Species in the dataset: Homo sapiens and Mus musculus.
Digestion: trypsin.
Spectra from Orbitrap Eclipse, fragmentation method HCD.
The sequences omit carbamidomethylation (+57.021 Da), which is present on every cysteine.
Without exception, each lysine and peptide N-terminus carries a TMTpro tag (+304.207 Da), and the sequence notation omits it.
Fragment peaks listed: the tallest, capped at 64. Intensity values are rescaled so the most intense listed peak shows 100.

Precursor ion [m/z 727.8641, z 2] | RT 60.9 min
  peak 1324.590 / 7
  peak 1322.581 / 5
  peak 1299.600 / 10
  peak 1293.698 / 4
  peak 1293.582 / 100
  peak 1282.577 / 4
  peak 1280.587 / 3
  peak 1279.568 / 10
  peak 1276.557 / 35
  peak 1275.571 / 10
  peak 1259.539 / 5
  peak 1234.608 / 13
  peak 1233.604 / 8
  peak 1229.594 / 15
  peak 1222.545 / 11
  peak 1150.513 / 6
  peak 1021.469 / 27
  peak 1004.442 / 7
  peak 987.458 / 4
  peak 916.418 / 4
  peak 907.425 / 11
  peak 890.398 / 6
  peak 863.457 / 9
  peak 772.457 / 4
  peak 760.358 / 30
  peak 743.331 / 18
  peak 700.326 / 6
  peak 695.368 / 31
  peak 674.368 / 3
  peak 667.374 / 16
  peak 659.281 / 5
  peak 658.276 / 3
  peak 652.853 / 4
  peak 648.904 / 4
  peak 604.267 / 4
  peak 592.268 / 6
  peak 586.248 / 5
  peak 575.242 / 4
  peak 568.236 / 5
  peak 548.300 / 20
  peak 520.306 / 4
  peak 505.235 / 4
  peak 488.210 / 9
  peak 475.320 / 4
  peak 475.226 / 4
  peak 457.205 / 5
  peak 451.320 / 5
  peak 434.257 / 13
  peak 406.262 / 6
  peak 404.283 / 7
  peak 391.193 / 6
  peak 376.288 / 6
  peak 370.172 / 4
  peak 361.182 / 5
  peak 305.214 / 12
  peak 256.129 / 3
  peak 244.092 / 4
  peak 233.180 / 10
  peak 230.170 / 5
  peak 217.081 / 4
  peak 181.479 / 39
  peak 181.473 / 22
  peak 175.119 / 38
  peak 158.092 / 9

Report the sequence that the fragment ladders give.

From precursor m/z 727.8641 and charge 2+, the neutral mass comes to 1453.714 Da.

y fragments, read from the C-terminus, starting with one water and one proton (19.018):
y1 175.119: +156.101 = R
y3 391.193: +216.074 = a gap that fits D + T, or E + S (order open)
y4 505.235: +114.042 = N
y5 592.268: +87.033 = S
y7 760.358: +168.090 = a gap that fits A + P (order open)
y8 907.425: +147.067 = F
y9 1021.469: +114.044 = N
The gap from the last y ion to the whole peptide (MH+) is 433.25, which corresponds to E with the terminal +304.21

We read the b series from the N-terminus, starting from a proton (1.007):
b1 434.257: +433.250 = E with the terminal +304.21
b2 548.300: +114.043 = N
b3 695.368: +147.068 = F
b5 863.457: +168.089 = a gap that fits A + P (order open)

Result: ENF(168.089 Da)SN(216.074 Da)R, incomplete where a mass is shown.

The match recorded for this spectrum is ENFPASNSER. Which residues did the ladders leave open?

168.089 Da is PA, whose residues add up to 168.090.
216.074 Da is SE, whose residues add up to 216.075.
The whole peptide comes to 1453.712 Da, against 1453.714 measured.

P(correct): 99%
Marked peaks: 158.092 (y1-17), 175.119 (y1), 256.129 (int(PAS)), 305.214 (cleaved tag), 370.172 (int(PASN)), 391.193 (y3), 406.262 (a1), 434.257 (b1), 457.205 (int(PASNS)), 488.210 (y4-17), 505.235 (y4), 520.306 (a2), 548.300 (b2), 575.242 (y5-17), 586.248 (int(PASNSE)), 592.268 (y5), 667.374 (a3), 695.368 (b3), 743.331 (y7-17), 760.358 (y7), 863.457 (b5), 890.398 (y8-17), 907.425 (y8), 1004.442 (y9-17), 1021.469 (y9)